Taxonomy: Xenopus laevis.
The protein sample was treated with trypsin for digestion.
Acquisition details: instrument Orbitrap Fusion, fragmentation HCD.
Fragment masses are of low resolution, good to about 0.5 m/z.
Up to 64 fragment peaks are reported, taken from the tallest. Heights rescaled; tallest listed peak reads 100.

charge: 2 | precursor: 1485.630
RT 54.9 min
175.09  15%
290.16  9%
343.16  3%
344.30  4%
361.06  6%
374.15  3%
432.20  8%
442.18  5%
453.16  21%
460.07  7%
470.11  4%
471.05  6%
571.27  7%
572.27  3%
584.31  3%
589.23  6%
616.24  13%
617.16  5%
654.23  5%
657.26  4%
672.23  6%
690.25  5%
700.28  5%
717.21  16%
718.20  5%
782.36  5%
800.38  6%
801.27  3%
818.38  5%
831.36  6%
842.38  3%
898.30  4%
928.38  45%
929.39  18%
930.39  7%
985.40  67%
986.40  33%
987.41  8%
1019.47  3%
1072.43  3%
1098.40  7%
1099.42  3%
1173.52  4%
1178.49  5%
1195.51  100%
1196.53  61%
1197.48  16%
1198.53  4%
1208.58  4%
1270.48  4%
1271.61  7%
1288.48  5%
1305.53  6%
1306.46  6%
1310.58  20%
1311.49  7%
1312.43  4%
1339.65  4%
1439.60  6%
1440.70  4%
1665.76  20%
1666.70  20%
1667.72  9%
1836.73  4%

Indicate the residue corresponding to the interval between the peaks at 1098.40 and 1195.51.
The peaks are 97.11 apart, matching proline (P) with residue mass 97.05.

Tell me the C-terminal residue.
R, that is, arginine.

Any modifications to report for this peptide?
No.

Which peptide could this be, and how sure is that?
- TDSGVETQNSDGNPEEDPLGPNTYYDR | 99%

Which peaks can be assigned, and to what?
[(175.09, "y_1"), (290.16, "y_2"), (343.16, "b_4-18"), (361.06, "b_4"), (432.20, "a_5"), (442.18, "b_5-18"), (453.16, "y_3"), (460.07, "b_5"), (571.27, "b_6-18"), (572.27, "b_6-18 M+1"), (589.23, "b_6"), (616.24, "y_4"), (617.16, "y_4 M+1"), (672.23, "b_7-18"), (690.25, "b_7"), (700.28, "y_5-17"), (717.21, "y_5"), (718.20, "y_5 M+1"), (800.38, "b_8-18"), (818.38, "b_8"), (831.36, "y_6"), (928.38, "y_7"), (929.39, "y_7 M+1"), (985.40, "y_8"), (986.40, "y_8 M+1"), (1019.47, "b_10"), (1098.40, "y_9"), (1099.42, "y_9 M+1"), (1173.52, "b_12-18"), (1178.49, "y_10-17"), (1195.51, "y_10"), (1196.53, "y_10 M+1"), (1288.48, "b_13-17"), (1305.53, "b_13"), (1306.46, "b_13 M+1"), (1310.58, "y_11"), (1311.49, "y_11 M+1"), (1439.60, "y_12"), (1440.70, "y_12 M+1"), (1665.76, "y_14"), (1666.70, "y_14 M+1"), (1836.73, "y_16")]

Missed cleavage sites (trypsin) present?
None present.

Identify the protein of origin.
Protein LSM14 homolog B-A (lsm14b-a, Q68FI1), residues 327 to 353; number of other genes with the same peptide: 4.

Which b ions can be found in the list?
b4, b5, b6, b7, b8, b10 and b13.

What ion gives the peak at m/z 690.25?
Peak m/z 690.25 -> b_7: the first 7 residues (TDSGVET), charge 1+.